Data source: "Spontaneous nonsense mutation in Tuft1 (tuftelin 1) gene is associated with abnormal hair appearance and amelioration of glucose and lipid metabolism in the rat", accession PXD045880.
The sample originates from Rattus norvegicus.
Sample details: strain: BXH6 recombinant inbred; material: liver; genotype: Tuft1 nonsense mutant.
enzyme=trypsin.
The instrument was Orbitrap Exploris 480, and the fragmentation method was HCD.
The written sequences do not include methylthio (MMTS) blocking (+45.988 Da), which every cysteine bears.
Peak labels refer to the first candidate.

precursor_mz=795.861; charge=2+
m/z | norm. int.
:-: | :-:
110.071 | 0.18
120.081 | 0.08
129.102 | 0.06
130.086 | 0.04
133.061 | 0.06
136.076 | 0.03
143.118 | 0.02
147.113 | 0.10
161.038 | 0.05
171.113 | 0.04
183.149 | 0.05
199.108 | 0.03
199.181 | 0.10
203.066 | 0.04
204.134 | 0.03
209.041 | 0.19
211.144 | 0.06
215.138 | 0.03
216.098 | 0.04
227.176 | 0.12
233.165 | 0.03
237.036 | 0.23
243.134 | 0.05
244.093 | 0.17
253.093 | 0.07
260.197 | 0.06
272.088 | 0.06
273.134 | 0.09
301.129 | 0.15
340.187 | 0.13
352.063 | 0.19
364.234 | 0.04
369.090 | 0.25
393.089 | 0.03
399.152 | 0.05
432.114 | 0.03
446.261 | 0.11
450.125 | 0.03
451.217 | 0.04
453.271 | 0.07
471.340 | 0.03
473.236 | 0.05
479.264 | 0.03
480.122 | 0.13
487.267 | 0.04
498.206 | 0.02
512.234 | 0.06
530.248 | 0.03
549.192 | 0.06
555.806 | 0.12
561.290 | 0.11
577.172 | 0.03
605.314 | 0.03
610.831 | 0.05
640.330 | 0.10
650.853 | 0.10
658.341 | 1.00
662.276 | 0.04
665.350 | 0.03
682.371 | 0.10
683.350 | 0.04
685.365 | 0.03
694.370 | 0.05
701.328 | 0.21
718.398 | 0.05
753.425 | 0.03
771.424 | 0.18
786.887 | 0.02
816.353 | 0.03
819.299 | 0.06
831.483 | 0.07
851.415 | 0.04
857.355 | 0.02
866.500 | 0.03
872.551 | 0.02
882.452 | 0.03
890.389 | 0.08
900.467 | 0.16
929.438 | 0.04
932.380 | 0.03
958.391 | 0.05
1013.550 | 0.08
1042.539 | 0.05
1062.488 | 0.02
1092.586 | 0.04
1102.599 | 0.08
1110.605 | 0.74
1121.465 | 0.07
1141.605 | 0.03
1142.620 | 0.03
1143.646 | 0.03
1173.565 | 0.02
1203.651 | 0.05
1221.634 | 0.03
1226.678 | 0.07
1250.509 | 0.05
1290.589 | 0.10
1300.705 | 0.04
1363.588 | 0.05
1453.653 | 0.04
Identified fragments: y1 +K 147.11, y2 +G 204.13, y5 +GPD 473.24, y7 +PM 701.33, y8 +D 816.35, y9 +L 929.44, y12 +CVI 1290.59, y13 +Y 1453.65, b2 +HY 301.13, b3 +C 450.13, b4 +V 549.19, b5 +I 662.28, b7 +LD 890.39, y1-H2O 129.10, y1-NH3 130.09, b3-H2O 432.11, a2 273.13, H immonium 110.07, Y immonium 136.08
Candidate: HYCVILDPMGPDGK
Chance of being right: 0.99
Runners-up: n/a
Mods: only the fixed ones | Chemical formula: C69H107N17O20S3 | Calculated monoisotopic mass: 1589.7040 Da | Explained intensity: 17% | Cleavages seen: 10 of 13 | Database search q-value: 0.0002 | Source protein: Major vault protein (Mvp, Q62667) | Organism: Rattus norvegicus | Stretches of unproven order: P8-M9, G10-D12